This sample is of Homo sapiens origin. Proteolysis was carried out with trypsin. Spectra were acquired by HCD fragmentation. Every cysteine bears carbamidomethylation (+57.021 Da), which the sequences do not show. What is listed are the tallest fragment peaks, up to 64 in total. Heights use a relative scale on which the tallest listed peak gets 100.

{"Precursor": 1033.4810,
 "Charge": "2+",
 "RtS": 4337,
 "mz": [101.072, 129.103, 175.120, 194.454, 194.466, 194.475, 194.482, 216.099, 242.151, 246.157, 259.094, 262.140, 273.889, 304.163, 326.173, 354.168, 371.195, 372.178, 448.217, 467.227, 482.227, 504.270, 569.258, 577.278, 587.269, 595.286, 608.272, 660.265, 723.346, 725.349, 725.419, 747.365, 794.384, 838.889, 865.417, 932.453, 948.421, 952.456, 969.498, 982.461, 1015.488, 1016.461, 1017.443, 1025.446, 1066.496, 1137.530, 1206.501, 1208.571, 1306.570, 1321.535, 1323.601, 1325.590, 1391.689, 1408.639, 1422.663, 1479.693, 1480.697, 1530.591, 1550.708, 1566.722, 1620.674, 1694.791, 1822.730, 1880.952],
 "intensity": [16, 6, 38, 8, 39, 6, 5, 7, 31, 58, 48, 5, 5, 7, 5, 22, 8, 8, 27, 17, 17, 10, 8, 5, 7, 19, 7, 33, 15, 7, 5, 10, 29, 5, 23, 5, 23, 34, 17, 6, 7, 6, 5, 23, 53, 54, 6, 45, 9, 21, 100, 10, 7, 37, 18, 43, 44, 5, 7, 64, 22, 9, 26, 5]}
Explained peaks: 175.120 y_1 +R, 304.163 y_2 +Q[Deamidated], 467.227 y_3 +Y, 595.286 y_4 +Q, 723.346 y_5 +Q, 794.384 y_6 +A, 865.417 y_7 +A, 952.456 y_8 +S, 1066.496 y_9 +N, 1137.530 y_10 +A, 1208.571 y_11 +A, 1323.601 y_12 +D, 1422.663 y_13 +V, 1479.693 y_14 +G, 1566.722 y_15 +S, 1694.791 y_16 +Q, 259.094 b_2 +EE, 372.178 b_3 +L, 587.269 b_5 +QS, 577.278 y_4-H2O, 1306.570 y_12-NH3, 838.889 y_16-H2O(2+), 354.168 b_3-H2O, 482.227 b_4-H2O, 569.258 b_5-H2O, 725.349 b_7-H2O, 982.461 b_10-H2O, 1325.590 b_14-H2O, 216.099 internal-QS, 242.151 internal-LQ, 371.195 internal-ELQ, 101.072 imm. Q, 1480.697 y_14 13C
Candidate: EELQSGVDAANSAAQQYQ[Deamidated]R (prob. 0.99)
Chemical formula: C84H132N26O35; Error: +6.1 ppm; Cleavages seen: 17 of 18; Taxon: Homo sapiens; Observed mass: 2064.947 Da